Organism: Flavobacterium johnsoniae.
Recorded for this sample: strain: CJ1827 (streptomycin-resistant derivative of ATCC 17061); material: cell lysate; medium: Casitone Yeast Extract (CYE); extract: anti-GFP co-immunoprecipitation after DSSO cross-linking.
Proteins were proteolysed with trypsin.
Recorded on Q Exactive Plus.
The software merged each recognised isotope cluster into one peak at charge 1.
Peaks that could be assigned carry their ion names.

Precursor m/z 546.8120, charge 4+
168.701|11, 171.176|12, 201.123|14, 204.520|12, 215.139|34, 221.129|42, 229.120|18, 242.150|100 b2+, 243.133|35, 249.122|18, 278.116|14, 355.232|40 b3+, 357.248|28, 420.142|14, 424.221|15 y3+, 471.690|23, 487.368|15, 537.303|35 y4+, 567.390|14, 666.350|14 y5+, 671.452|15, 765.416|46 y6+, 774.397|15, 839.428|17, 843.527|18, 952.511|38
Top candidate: LQIPENIKEQLIVELYNK
Assignment confidence: 90%
Modifications: none | Formula: C100H166N24O30 | Monoisotopic mass: 2183.2202 Da | Mass error: -0.6 ppm | Bonds covered: 6 of 17 | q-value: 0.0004 | Protein: Small ribosomal subunit protein uS4 (rpsD, A5FN16) | Protein positions: 184-201 | Taxon: Flavobacterium johnsoniae | Observed mass: 2183.219 Da | Stretches of unproven order: L1-Q2, P4-I12, Y16-K18